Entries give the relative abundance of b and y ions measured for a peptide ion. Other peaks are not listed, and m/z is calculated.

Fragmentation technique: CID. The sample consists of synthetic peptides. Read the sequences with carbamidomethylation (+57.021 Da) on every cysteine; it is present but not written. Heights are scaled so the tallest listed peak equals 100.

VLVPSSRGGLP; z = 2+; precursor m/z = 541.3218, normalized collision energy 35
213.160: 30 b2
312.228: 44 b3
385.711: 94 y8++
409.281: 3 b4
427.248: 7 b9++
435.246: 50 y9++
483.790: 40 b10++
491.788: 3 y10++
496.313: 5 b5
586.331: 1 y6
673.363: 3 y7
739.446: 2 b7
770.416: 100 y8
853.489: 3 b9
869.484: 13 y9
966.573: 34 b10

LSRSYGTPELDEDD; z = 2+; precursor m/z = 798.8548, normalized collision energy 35
249.072: 3 y2
357.224: 4 b3
378.114: 3 y3
444.257: 2 b4
493.141: 7 y4
552.788: 4 b10++
606.225: 13 y5
607.320: 16 b5
610.301: 8 b11++
664.341: 11 b6
674.823: 17 b12++
698.797: 16 y12++
732.336: 50 b13++
735.268: 8 y6
742.313: 56 y13++
765.389: 100 b7
832.321: 79 y7
933.368: 7 y8
990.390: 11 y9
991.484: 24 b9
1104.568: 25 b10
1153.453: 3 y10
1219.595: 15 b11
1240.485: 2 y11
1348.638: 4 b12
1396.586: 1 y12

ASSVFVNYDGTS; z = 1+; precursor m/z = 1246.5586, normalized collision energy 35
379.146: 2 y4
492.245: 5 b5
542.209: 2 y5
591.314: 14 b6
656.252: 47 y6
705.357: 13 b7
755.321: 18 y7
868.420: 40 b8
902.389: 28 y8
983.447: 60 b9
1001.457: 4 y9
1040.468: 25 b10
1088.490: 32 y10
1141.516: 100 b11
1175.521: 4 y11

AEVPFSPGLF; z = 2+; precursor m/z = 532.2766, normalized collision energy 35
166.086: 12 y1
201.087: 23 b2
279.170: 3 y2
300.155: 42 b3
397.208: 9 b4
433.245: 51 y4
520.277: 58 y5
544.277: 37 b5
631.309: 42 b6
667.345: 4 y6
764.398: 100 y7
785.383: 3 b8
863.466: 1 y8
898.467: 28 b9

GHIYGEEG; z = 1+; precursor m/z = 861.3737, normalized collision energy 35
308.172: 17 b3
391.146: 2 y4
471.235: 10 b4
528.257: 9 b5
554.209: 14 y5
657.299: 64 b6
667.293: 21 y6
786.342: 100 b7
804.352: 3 y7

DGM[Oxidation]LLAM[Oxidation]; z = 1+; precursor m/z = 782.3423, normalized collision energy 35
237.090: 1 y2
320.091: 10 b3
350.174: 7 y3
433.175: 14 b4
463.258: 9 y4
546.259: 73 b5
610.294: 4 y5
617.296: 100 b6
667.315: 2 y6

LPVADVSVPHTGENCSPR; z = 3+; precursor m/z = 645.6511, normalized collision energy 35
211.144: 7 b2
272.172: 2 y2
310.213: 7 b3
381.250: 9 b4
460.698: 4 y8++
496.277: 14 b5
508.282: 9 b10++
519.234: 4 y4
529.228: 4 y9++
558.806: 12 b11++
577.754: 58 y10++
587.317: 5 b12++
595.345: 11 b6
627.288: 46 y11++
633.277: 35 y5
670.804: 35 y12++
682.377: 4 b7
708.859: 4 b14++
720.338: 39 y13++
762.320: 7 y6
777.852: 53 y14++
781.445: 7 b8
788.875: 5 b15++
813.370: 100 y15++
819.341: 16 y7
832.391: 4 b16++
862.905: 95 y16++
880.917: 4 b17++
911.431: 18 y17++
920.389: 18 y8
1154.501: 18 y10